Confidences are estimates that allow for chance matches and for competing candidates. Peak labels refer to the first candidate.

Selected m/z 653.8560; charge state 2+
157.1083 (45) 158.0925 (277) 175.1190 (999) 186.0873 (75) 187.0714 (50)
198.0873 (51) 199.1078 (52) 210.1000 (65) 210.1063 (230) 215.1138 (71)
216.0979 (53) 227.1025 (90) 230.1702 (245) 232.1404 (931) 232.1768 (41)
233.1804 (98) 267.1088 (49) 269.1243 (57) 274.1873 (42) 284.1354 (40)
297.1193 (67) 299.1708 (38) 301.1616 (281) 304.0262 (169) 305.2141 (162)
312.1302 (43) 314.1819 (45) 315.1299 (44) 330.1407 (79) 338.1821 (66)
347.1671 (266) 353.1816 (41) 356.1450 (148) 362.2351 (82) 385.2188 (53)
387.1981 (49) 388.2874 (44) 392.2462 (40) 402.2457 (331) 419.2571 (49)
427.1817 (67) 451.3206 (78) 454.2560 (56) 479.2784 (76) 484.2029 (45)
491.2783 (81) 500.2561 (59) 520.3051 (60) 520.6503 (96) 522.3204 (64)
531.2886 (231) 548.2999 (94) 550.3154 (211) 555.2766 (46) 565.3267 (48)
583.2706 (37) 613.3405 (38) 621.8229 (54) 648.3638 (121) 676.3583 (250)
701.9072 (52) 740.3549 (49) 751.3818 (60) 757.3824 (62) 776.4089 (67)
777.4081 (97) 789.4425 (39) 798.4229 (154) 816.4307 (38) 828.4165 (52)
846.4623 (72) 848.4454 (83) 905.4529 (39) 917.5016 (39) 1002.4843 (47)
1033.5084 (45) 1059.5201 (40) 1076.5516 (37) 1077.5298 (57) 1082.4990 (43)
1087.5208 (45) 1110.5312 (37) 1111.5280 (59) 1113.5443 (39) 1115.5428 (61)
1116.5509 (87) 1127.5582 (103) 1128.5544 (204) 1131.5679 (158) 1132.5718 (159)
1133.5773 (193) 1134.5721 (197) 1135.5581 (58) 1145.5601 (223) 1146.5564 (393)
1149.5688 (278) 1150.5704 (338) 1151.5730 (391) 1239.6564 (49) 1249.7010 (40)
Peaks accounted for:
y1-18	157.1083
y1-17	158.0925
y1	175.1190
y2	274.1873
whole tag	305.2141
y3-17	314.1819
internal-PEE	356.1450
y4-17	385.2188
b1	392.2462
y4	402.2457
internal-APEE	427.1817
b2	479.2784
internal-PEEAG	484.2029
a3	522.3204
y5	531.2886
b3	550.3154
internal-PEEAGV	583.2706
y7-17	740.3549
y7	757.3824
b5	776.4089
y8	828.4165
b6	905.4529
b8	1033.5084
b9	1132.5718
b9 13C	1133.5773
b9 13C2	1134.5721
Top candidate: (tmtpro)-SSAPEEAGVR (prob. 90%)
Modified residues: a TMTpro tag on the N-terminus
Formula: C48[13C]7H92N14[15N]2O20
Intensity explained: 32%
Bonds covered: 7 of 9
Taxon: Rattus norvegicus
Measured neutral mass: 1305.697 Da

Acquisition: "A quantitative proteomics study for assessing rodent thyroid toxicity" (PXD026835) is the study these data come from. Source organism: Rattus norvegicus. Conditions of this sample: strain: Wistar (RjHan:WI), male; material: liver; fraction: 2. Cleavage enzyme: trypsin. Spectra from Q Exactive HF, fragmentation method HCD.